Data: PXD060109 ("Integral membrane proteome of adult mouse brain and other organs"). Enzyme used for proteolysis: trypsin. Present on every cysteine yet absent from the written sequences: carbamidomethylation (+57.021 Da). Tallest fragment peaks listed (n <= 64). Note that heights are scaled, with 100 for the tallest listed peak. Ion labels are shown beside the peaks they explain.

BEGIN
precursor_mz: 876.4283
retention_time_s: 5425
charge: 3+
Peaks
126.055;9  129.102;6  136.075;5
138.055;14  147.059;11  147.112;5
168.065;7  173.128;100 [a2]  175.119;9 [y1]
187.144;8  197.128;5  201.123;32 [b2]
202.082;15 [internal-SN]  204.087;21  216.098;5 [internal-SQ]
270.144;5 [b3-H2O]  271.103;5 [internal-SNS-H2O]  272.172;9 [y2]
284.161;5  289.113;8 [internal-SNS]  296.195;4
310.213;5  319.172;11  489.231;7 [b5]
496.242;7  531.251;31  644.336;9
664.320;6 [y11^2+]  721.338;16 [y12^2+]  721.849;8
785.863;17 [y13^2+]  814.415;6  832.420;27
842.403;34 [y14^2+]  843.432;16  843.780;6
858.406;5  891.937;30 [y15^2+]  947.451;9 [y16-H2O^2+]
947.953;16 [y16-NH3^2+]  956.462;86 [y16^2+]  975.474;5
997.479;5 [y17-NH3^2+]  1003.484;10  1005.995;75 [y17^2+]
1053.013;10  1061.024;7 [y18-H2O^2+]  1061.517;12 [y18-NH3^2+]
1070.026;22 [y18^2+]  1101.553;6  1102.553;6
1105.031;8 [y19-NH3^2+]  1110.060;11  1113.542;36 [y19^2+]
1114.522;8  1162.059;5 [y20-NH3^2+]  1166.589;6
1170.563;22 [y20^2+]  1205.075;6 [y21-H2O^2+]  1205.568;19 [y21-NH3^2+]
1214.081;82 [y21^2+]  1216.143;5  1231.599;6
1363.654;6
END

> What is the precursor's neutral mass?
2626.263 Da; that is (m/z − 1.00728) times 3.

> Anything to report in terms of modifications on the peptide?
No modification to report.

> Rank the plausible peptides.
#1 SISNSQVEVLENCGHSVVMERPR [0.99]